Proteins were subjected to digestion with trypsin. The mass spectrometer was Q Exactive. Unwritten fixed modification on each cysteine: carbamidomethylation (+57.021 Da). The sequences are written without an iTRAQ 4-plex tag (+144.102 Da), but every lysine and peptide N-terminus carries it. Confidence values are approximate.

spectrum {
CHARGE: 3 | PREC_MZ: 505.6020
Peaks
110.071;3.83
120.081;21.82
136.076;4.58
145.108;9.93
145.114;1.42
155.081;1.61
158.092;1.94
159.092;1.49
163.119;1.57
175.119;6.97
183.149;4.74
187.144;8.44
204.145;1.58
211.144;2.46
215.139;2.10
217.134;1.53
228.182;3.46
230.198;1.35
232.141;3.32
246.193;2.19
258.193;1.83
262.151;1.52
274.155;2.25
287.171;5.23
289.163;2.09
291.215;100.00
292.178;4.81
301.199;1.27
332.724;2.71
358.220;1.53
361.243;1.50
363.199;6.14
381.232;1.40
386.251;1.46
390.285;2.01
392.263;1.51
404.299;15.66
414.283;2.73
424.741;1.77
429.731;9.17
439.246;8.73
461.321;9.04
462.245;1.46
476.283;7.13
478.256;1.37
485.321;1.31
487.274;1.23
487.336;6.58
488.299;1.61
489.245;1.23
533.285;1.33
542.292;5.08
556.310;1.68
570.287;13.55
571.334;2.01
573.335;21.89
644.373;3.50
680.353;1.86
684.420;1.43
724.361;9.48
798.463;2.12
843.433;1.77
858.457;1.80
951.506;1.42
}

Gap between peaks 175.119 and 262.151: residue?
The spacing comes out at 87.032. That corresponds to serine (S), residue mass 87.032.

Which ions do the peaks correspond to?
* 120.081 = immonium F
* 145.108 = cleaved tag
* 158.092 = y1-17
* 175.119 = y1
* 262.151 = y2
* 287.171 = y5^2
* 292.178 = b1
* 363.199 = y3
* 439.246 = b2
* 476.283 = y4
* 542.292 = a3
* 556.310 = y5-17
* 570.287 = b3
* 573.335 = y5
* 644.373 = y6
* 724.361 = b5

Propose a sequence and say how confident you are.
FFMPGFAPLTSR (almost certain)

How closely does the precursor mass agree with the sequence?
Using the theoretical m/z of 505.6031, one obtains an error of -2.1 ppm.

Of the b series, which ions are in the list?
b1, b2, b3 and b5.